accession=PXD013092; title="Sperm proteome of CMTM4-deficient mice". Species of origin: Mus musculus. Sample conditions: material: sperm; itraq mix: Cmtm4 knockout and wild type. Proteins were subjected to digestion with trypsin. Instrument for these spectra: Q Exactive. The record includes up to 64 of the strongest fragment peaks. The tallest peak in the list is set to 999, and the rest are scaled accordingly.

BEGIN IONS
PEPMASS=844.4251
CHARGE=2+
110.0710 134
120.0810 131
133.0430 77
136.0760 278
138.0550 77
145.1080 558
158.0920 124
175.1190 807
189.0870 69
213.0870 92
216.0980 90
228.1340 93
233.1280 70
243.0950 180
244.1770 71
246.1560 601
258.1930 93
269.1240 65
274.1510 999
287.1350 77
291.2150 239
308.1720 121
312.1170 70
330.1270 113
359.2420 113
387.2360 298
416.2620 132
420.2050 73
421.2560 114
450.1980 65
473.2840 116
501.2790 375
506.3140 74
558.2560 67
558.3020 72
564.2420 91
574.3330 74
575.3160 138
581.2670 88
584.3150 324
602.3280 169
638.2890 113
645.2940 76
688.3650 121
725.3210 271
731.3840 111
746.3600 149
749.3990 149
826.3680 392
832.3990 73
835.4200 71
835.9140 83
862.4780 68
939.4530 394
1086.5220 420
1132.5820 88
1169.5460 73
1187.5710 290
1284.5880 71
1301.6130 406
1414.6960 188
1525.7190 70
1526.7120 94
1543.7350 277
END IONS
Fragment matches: y1 at 175.1190, y4 at 581.2670, y5 at 638.2890, y6 at 725.3210, y7 at 826.3680, y8 at 939.4530, y9 at 1086.5220, y10 at 1187.5710, y11 at 1301.6130, y12 at 1414.6960, b1 at 274.1510, b2 at 387.2360, b3 at 501.2790, b4 at 602.3280, b5 at 749.3990, b6 at 862.4780, y1-NH3 at 158.0920, y2-NH3 at 287.1350, y3-NH3 at 450.1980, y4-NH3 at 564.2420, y11-NH3 at 1284.5880, b4-H2O at 584.3150, b5-H2O at 731.3840, a1 at 246.1560, a2 at 359.2420, a3 at 473.2840, a4 at 574.3330, parent-H2O++ at 835.4200, parent-NH3++ at 835.9140, internal-TS at 189.0870, internal-NT at 216.0980, internal-IN at 228.1340, Imm-F at 120.0810, Imm-Y at 136.0760, cleaved tag at 145.1080
ID: [iTRAQ4plex]-EINTFLTSGNYER, probability 0.99
Modifications: an iTRAQ 4-plex tag on the N-terminus | Elemental formula: C71[13C]3H114N19[15N]O25 | Monoisotopic mass: 1686.8335 Da | Precursor error: +1.3 ppm | Intensity explained: 73% | Cleavages seen: 10 of 12 | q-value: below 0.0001 | Organism: Mus musculus